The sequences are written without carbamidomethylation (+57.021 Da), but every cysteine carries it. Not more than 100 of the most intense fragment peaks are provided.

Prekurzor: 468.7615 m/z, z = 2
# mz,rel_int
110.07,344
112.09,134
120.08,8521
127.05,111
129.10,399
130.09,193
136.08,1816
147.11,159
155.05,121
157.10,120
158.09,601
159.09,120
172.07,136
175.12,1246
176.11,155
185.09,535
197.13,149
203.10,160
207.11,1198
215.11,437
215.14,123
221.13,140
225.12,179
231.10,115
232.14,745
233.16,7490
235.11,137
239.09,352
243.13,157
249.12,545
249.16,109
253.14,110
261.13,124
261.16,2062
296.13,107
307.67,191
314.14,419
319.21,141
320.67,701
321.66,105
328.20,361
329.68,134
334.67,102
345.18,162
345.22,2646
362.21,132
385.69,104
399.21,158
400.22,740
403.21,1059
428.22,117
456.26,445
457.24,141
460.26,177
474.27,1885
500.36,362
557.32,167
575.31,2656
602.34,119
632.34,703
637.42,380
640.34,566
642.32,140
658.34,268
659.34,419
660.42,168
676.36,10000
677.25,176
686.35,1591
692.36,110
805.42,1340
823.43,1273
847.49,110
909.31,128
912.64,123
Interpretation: LFTTELGR [99%]
PTMs: none | Elemental formula: C42H69N11O13 | Calculated mass: 935.5076 Da | Explained intensity: 75% | Cleavages seen: 7 of 7 | Order taken from the database: none
Peak annotations: immonium R-NH3 (112.09); immonium F (120.08); y1-NH3 (158.09); y1 (175.12); int(TT-H2O) (185.09); int(TT) (203.10); y2-NH3 (215.11); int(FT-CO) (221.13); int(EL-H2O) (225.12); int(TE) (231.10); y2 (232.14); a2 (233.16); int(EL) (243.13); int(FT) (249.12); b2 (261.16); y3-NH3 (328.20); y6-H2O^2+ (329.68); y3 (345.22); b3 (362.21); y7-H2O^2+ (403.21); y4-H2O (456.26); y4-NH3 (457.24); y4 (474.27); y5 (575.31); y6 (676.36); y7-H2O (805.42); y7 (823.43)

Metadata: Species sampled: Homo sapiens. Fragmentation method: HCD.